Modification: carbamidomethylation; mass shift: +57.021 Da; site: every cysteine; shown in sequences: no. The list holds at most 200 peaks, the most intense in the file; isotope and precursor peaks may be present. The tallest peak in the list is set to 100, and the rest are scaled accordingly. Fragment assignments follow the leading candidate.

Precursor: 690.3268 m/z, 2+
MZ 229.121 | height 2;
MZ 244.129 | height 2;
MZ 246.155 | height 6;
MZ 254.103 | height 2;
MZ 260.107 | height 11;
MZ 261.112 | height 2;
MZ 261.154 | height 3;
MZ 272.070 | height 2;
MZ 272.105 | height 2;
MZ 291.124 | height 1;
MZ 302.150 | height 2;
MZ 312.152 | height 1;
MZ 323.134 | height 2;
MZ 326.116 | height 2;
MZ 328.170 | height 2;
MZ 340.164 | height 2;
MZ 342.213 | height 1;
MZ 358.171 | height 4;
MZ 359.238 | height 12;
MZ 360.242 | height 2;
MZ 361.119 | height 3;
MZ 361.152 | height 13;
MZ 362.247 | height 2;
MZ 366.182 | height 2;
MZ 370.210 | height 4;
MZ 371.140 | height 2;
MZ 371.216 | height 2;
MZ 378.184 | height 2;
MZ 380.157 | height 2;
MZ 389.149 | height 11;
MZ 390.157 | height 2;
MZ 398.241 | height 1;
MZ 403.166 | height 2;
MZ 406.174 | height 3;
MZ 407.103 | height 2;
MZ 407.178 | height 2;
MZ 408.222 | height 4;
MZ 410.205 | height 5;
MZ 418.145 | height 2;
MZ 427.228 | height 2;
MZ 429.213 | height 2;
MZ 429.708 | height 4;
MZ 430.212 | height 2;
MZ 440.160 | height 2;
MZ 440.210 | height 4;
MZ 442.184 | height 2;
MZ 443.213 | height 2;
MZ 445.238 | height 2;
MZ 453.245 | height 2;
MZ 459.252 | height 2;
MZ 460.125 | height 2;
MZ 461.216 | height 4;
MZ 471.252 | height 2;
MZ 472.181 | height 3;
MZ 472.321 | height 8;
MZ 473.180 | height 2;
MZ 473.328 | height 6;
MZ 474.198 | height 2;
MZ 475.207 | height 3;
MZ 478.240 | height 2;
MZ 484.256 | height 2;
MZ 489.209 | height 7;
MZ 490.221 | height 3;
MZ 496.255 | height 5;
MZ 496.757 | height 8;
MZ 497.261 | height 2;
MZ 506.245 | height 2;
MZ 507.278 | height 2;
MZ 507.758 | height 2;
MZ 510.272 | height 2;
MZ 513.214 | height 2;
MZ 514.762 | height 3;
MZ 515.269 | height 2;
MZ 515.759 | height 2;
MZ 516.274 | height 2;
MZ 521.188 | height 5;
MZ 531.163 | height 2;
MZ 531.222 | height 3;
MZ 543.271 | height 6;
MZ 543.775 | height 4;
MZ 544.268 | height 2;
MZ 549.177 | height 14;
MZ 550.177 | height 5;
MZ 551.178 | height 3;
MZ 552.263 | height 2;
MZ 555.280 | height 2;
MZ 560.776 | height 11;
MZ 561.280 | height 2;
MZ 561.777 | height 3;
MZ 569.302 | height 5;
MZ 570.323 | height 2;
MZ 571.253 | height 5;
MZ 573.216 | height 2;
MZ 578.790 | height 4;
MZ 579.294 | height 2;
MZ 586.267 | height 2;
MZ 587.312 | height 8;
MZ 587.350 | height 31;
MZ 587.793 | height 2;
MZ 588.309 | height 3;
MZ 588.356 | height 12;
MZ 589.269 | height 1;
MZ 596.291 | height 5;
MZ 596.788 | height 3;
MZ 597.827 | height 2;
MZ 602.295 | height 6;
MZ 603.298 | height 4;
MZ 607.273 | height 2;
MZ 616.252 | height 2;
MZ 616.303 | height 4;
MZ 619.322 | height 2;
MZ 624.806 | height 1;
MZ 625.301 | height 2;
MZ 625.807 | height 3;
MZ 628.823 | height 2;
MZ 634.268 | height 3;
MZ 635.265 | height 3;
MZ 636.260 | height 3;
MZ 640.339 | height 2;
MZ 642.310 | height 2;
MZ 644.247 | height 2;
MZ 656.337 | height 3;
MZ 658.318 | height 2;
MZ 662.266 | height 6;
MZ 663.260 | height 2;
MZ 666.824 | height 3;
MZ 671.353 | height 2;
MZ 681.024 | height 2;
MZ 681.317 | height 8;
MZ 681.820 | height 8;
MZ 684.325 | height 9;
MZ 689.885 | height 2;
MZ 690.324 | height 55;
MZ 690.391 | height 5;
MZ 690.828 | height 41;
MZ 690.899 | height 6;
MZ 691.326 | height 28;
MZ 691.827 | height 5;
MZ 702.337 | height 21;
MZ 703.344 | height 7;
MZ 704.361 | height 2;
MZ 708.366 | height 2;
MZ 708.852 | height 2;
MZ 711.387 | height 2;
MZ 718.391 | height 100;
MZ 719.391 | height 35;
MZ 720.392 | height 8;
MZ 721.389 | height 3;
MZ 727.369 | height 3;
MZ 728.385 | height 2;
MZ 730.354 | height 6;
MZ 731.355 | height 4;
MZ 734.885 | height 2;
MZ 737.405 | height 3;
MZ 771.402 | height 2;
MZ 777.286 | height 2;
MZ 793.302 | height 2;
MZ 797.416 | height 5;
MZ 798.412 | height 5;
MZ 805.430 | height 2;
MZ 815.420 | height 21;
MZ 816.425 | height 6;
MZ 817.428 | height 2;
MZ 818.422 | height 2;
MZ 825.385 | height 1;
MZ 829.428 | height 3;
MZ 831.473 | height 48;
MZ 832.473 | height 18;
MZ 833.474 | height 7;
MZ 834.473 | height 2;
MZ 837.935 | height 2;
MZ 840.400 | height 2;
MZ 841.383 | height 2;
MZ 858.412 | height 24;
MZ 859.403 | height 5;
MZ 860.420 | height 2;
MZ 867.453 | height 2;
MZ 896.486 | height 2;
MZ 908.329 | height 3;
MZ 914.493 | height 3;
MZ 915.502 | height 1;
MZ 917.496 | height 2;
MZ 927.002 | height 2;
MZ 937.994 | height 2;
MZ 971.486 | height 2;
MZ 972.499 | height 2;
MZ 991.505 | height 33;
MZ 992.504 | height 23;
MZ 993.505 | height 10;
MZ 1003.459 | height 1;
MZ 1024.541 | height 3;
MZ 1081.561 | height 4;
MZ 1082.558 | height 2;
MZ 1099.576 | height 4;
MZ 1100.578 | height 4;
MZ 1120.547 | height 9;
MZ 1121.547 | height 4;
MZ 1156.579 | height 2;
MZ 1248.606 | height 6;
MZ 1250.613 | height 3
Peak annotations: 246.155 y2, 359.238 y3, 472.321 y4, 587.350 y5, 718.391 y6, 831.473 y7, 991.505 y8, 496.255 y8²⁺, 1120.547 y9, 560.776 y9²⁺, 596.291 y10²⁺, 1248.606 y11, 624.806 y11²⁺, 260.107 b3, 389.149 b4, 549.177 b5, 662.266 b6, 793.302 b7, 908.329 b8, 342.213 y3-NH3, 570.323 y5-NH3, 552.263 y9-NH3²⁺, 371.140 b4-H2O, 531.163 b5-H2O, 644.247 b6-H2O, 361.152 a4, 634.268 a6, 681.317 parent-H2O²⁺, 681.820 parent-NH3²⁺, 690.324 parent²⁺, 361.119 internal AEC, 403.166 internal ECI, 474.198 internal AECI, 261.112 b3 M+1, 360.242 y3 M+1, 550.177 b5 M+1, 551.178 b5 M+2, 561.280 y9²⁺ M+1, 588.356 y5 M+1, 596.788 y10²⁺ M+1, 690.828 parent²⁺ M+1, 691.326 parent²⁺ M+2, 691.827 parent²⁺ M+3, 719.391 y6 M+1, 720.392 y6 M+2, 721.389 y6 M+3, 832.473 y7 M+1, 833.474 y7 M+2, 834.473 y7 M+3, 992.504 y8 M+1, 993.505 y8 M+2, 1121.547 y9 M+1
Top candidate: MGAECIMDLLAR 99%
Mods: only the fixed ones
Calculated monoisotopic mass: 1378.6407 Da
Precursor mass error: -1.2 ppm
Backbone bonds with an ion: 10 of 11
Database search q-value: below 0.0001
Neutral mass: 1378.639 Da

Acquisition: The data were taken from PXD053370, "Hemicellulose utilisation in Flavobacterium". This sample is of Flavobacterium sp. F52 origin. Recorded for this sample: strain: DSM2064 (UW101); material: whole cells; medium: minimal A medium with glucose. enzyme=trypsin. These spectra were measured on Orbitrap Fusion.